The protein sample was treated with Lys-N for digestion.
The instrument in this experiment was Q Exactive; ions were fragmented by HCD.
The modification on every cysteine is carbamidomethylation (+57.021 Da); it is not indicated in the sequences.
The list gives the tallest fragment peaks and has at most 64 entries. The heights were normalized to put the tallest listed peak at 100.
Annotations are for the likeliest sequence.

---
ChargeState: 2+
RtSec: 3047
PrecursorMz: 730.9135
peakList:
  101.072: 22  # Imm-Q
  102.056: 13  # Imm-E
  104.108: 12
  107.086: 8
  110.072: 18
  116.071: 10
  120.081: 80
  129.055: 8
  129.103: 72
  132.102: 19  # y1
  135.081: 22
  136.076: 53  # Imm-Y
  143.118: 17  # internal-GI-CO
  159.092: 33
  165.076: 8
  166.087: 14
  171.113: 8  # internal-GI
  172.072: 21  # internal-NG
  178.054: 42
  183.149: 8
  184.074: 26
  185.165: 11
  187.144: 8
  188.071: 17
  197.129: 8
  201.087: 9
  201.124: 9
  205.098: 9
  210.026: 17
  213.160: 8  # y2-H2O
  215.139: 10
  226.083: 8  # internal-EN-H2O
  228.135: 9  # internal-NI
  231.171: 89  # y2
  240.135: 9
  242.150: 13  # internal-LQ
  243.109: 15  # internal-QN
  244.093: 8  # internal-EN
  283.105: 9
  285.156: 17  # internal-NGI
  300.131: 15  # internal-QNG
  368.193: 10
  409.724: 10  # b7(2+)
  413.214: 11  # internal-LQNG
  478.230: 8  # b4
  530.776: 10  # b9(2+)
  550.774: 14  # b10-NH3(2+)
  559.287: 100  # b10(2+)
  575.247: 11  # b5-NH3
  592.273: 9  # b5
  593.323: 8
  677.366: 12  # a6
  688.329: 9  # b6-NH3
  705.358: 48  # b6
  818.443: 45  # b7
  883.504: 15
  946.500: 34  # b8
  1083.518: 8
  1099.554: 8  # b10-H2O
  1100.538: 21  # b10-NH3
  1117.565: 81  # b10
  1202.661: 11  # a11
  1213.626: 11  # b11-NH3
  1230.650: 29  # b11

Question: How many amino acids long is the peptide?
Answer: It has 13 residues.

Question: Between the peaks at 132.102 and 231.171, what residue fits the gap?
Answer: Observed 99.069, residue mass 99.068, matched to valine (V).

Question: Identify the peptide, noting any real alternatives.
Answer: KGYENILQNGIVL
Match confidence: firm, 99%

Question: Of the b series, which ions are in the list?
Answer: b4, b5, b6, b7, b8, b9, b10 and b11.